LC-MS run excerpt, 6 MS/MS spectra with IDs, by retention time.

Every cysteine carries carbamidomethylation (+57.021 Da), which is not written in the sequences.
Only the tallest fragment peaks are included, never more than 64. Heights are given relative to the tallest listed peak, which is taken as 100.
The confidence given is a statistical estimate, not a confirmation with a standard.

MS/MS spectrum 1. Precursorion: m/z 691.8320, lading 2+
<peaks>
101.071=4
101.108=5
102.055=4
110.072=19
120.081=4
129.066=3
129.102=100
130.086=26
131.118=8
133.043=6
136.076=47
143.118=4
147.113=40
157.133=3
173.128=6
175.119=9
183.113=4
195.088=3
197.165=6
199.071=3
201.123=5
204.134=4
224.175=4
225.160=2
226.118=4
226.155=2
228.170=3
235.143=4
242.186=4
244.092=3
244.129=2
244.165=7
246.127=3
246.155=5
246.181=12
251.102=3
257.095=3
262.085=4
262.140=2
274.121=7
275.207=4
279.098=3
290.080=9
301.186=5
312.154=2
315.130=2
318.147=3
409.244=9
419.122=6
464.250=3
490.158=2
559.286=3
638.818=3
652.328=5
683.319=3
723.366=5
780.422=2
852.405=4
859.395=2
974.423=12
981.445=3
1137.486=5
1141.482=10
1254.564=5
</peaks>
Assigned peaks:
147.113  y1 +K
246.181  y2 +V
409.244  y3 +Y
652.328  y6 +GAD
723.366  y7 +A
852.405  y8 +E
981.445  y9 +E
1141.482  y10 +C
1254.564  y11 +L
242.186  b2 +KL
859.395  b8
974.423  b9 +D
1137.486  b10 +Y
129.102  y1-18
130.086  y1-17
228.170  y2-18
224.175  b2-18
225.160  b2-17
101.108  a1
683.319  precursor-17^2
101.071  internal AG-28
129.066  internal AG
244.092  internal GAD
246.127  internal LC-28
251.102  internal DY-28
262.085  internal CE-28
274.121  internal LC
279.098  internal DY
290.080  internal CE
315.130  internal AGAD
419.122  internal CEE
490.158  internal CEEA
102.055  immonium E
133.043  immonium C(cam)
136.076  immonium Y
Interpretation: KLCEEAGADYVK, probable, 90%
Chemical formula: C59H95N15O21S | Calculated monoisotopic mass: 1381.6548 Da | Matched intensity: 73% | Precursor neutral mass: 1381.649 Da

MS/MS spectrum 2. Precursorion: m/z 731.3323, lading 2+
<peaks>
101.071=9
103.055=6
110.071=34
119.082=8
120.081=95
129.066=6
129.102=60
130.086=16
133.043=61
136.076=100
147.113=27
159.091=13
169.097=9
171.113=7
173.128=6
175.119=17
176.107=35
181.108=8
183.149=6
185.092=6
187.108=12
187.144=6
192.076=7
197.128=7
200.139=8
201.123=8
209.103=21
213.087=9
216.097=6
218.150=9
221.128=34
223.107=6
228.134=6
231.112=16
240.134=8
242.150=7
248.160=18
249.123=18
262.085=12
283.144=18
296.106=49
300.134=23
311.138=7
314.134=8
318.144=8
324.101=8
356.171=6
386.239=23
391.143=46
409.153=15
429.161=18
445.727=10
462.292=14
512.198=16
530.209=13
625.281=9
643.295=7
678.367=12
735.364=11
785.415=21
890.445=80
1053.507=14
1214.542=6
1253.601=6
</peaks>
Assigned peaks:
147.113  y1 +K
248.160  y2 +T
462.292  y4 +TI
678.367  y6 +TD
890.445  y8 +PD
445.727  y8^2
1053.507  y9 +Y
249.123  b2 +FT
409.153  b3 +C
129.102  y1-18
130.086  y1-17
231.112  b2-18
391.143  b3-18
221.128  a2
185.092  internal PD-28
213.087  internal PD
262.085  internal TC
296.106  internal CY-28
314.134  internal PDT
324.101  internal CY
429.161  internal PDTD
530.209  internal PDTDT
643.295  internal PDTDTI
120.081  immonium F
133.043  immonium C(cam)
136.076  immonium Y
Interpretation: FTCYPDTDTITK, confident, 99%
Chemical formula: C64H96N14O23S | Calculated monoisotopic mass: 1460.6493 Da | Matched intensity: 64% | Precursor neutral mass: 1460.650 Da

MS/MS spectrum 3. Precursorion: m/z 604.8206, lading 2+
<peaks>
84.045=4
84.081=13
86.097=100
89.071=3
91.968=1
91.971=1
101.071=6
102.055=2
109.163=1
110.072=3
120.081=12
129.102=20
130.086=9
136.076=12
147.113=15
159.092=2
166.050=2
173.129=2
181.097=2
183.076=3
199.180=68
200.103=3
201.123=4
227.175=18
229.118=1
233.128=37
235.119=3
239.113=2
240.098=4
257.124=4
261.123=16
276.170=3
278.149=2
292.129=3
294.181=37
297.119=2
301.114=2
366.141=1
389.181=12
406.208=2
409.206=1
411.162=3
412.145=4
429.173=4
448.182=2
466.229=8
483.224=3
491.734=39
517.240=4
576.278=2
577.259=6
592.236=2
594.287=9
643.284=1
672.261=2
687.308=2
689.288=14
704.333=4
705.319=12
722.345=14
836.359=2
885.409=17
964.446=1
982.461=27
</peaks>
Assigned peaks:
147.113  y1 +K
294.181  y2 +F
409.206  y3 +D
466.229  y4 +G
594.287  y5 +Q
722.345  y6 +Q
885.409  y7 +Y
982.461  y8 +P
491.734  y8^2
227.175  b2 +IL
129.102  y1-18
130.086  y1-17
276.170  y2-18
576.278  y5-18
577.259  y5-17
704.333  y6-18
705.319  y6-17
964.446  y8-18
483.224  y8-17^2
199.180  a2
233.128  internal PY-28
257.124  internal QQ
261.123  internal PY
292.129  internal YQ
301.114  internal QGD
389.181  internal PYQ
429.173  internal QQGD
448.182  internal QGDF
517.240  internal PYQQ
689.288  internal PYQQGD
84.045  immonium Q-17
84.081  immonium K-17
86.097  immonium L/I
101.071  immonium Q
120.081  immonium F
136.076  immonium Y
Interpretation: ILPYQQGDFK, confident, 99%
Chemical formula: C57H85N13O16 | Calculated monoisotopic mass: 1207.6237 Da | Matched intensity: 90% | Precursor neutral mass: 1207.627 Da

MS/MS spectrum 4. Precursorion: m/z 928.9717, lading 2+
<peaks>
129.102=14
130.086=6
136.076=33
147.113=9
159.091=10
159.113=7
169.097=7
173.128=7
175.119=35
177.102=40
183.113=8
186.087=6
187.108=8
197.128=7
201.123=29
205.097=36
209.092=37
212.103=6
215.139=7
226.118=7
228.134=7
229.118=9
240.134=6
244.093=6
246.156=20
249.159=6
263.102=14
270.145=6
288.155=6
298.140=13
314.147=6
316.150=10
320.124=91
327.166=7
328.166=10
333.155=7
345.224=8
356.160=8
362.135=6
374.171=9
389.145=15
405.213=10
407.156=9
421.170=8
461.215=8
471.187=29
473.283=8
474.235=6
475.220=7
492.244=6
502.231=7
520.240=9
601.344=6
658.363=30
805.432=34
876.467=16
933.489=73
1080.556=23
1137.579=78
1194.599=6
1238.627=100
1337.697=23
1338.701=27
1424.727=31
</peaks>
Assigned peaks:
175.119  y1 +R
246.156  y2 +A
345.224  y3 +V
473.283  y4 +Q
601.344  y5 +Q
658.363  y6 +G
805.432  y7 +F
876.467  y8 +A
933.489  y9 +G
1080.556  y10 +F
1137.579  y11 +G
1238.627  y12 +T
1337.697  y13 +V
1424.727  y14 +S
205.097  b2 +GF
320.124  b3 +D
520.240  b5 +LS
502.231  b5-18
177.102  a2
492.244  a5
159.113  internal SV-28
169.097  internal SV-18
173.128  internal LS-28
183.113  internal LS-18
186.087  internal GQ
187.108  internal SV
201.123  internal LS
228.134  internal QV
229.118  internal DL
263.102  internal FD
270.145  internal SVT-18
288.155  internal SVT
298.140  internal DLS-18
314.147  internal GQQ
316.150  internal DLS
333.155  internal FGQ
405.213  internal VTGF
461.215  internal FGQQ
1338.701  y13+i
Interpretation: GFDLSVTGFGAFGQQVAR, confident, 99%
Chemical formula: C84H125N23O25 | Calculated monoisotopic mass: 1855.9217 Da | Matched intensity: 76% | Precursor neutral mass: 1855.929 Da

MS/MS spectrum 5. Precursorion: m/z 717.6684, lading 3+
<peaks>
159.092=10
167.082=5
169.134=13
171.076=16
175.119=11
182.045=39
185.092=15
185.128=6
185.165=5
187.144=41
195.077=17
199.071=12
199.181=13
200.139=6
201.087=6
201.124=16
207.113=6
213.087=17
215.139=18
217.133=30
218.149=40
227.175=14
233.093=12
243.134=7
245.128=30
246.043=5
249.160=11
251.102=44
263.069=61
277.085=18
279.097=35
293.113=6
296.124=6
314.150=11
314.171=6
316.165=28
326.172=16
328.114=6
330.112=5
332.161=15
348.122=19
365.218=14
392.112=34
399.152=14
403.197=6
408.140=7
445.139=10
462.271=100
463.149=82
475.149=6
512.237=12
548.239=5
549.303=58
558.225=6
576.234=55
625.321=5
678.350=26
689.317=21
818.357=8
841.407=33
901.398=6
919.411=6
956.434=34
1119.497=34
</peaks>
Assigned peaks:
218.149  y2 +AK
365.218  y3 +F
462.271  y4 +P
549.303  y5 +S
678.350  y6 +E
841.407  y7 +Y
956.434  y8 +D
1119.497  y9 +Y
263.069  b2 +DM(ox)
392.112  b3 +E
463.149  b4 +A
576.234  b5 +I
689.317  b6 +L
818.357  b7 +E
919.411  b8 +T
200.139  y2-18
201.124  y2-17
199.071  b2-64
328.114  b3-64
399.152  b4-64
445.139  b4-18
512.237  b5-64
558.225  b5-18
625.321  b6-64
901.398  b8-18
548.239  a5
167.082  internal SP-18
185.092  internal SP
185.128  internal AI
187.144  internal TI-28
199.181  internal IL-28
201.087  internal EA
215.139  internal TI
217.133  internal PF-28
227.175  internal IL
243.134  internal LE
245.128  internal PF
251.102  internal YD-28
277.085  internal M(ox)E
279.097  internal YD
293.113  internal YE
314.150  internal SPF-18
314.171  internal EAI
316.165  internal PFA
330.112  internal M(ox)EA-18
332.161  internal SPF
348.122  internal M(ox)EA
403.197  internal SPFA
408.140  internal DYE
Interpretation: DM(ox)EAILETIYDYESPFAK, confident, 99%
Chemical formula: C97H143N19O34S | Calculated monoisotopic mass: 2149.9766 Da | Matched intensity: 85% | Precursor neutral mass: 2149.983 Da

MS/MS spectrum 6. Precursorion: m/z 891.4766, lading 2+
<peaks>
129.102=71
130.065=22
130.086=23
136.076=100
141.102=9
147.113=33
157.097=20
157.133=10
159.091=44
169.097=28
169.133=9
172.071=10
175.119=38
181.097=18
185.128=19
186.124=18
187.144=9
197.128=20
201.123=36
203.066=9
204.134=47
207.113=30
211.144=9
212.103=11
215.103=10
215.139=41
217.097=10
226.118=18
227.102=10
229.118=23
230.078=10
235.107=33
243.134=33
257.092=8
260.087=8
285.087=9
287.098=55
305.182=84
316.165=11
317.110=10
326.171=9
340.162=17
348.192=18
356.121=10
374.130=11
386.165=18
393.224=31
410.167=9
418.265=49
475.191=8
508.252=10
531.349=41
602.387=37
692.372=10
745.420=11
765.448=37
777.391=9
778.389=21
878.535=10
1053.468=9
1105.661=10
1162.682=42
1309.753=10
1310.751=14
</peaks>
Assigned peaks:
147.113  y1 +K
204.134  y2 +G
305.182  y3 +T
418.265  y4 +L
531.349  y5 +L
602.387  y6 +A
765.448  y7 +Y
878.535  y8 +I
1105.661  y11 +GGL
1162.682  y12 +G
1309.753  y13 +F
157.097  b2 +VG
386.165  b5 +GGD
130.086  y1-17
129.102  a2
186.124  a3
157.133  internal AL-28
172.071  internal GGG
185.128  internal AL
187.144  internal LT-28
197.128  internal LT-18
203.066  internal DS
207.113  internal SF-28
215.139  internal LT
217.097  internal SF-18
230.078  internal GGD
235.107  internal SF
260.087  internal GDS
287.098  internal GGGD
317.110  internal GGDS
348.192  internal IYA
136.076  immonium Y
1310.751  y13+i
Interpretation: VGGGDSFGGGLIYALLTGK, confident, 99%
Chemical formula: C81H128N20O25 | Calculated monoisotopic mass: 1780.9359 Da | Matched intensity: 65% | Precursor neutral mass: 1780.939 Da

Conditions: Proteolysis: trypsin. Instrument: Q Exactive; fragmentation: HCD.